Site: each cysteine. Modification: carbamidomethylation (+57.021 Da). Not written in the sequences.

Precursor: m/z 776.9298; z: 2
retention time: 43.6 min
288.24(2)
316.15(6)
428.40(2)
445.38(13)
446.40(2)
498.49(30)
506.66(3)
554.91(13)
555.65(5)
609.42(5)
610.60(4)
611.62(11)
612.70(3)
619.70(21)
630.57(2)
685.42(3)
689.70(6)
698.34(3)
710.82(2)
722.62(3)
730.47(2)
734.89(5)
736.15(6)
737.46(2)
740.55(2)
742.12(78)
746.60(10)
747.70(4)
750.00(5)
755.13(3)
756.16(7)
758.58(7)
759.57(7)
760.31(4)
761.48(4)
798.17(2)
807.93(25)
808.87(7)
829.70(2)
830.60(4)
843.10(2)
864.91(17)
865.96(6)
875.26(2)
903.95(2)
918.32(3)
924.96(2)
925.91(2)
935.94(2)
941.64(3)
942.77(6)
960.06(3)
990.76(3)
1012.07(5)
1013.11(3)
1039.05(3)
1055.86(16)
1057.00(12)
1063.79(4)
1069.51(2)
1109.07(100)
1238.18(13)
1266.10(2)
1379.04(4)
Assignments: 445.38 b3, 446.40 b3 M+1, 498.49 y4, 506.66 y9²⁺, 611.62 y5, 612.70 y5 M+1, 619.70 y11²⁺, 689.70 b5, 710.82 y6, 746.60 b6, 747.70 b6 M+1, 807.93 y7, 808.87 y7 M+1, 864.91 y8, 865.96 y8 M+1, 942.77 b8, 1012.07 y9, 1013.11 y9 M+1, 1055.86 b9, 1057.00 b9 M+1, 1109.07 y10, 1238.18 y11, 1266.10 b11, 1379.04 b12
Peptide: WEEPFGPVLPIIR 99%
Mods: none | Calculated monoisotopic mass: 1551.8449 Da | Mass error: +0.1 ppm | Matched intensity: 60% | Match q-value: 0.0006 | Source protein: NADP-dependent glyceraldehyde-3-phosphate dehydrogenase (gapN, A0AAE2EJ73) | Location: 372-384 | Order not shown by the fragments: W1-E2, P10-I11

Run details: The study's record names Mycoplasmoides genitalium G37 and Mycoplasma mycoides subsp. capri str. GM12. Sample details: strain: JCVI-Syn3A; material: membrane-enriched cell fraction; genotype: synthetic minimal genome; medium: SP4 medium with 3 mg/mL maltose; time: stationary phase; extract: trypsin/Lys-C digest, C18 cleanup. The protease here was trypsin. Instrument used: LTQ Orbitrap Velos Pro. Fragment m/z values are accurate only to about 0.5.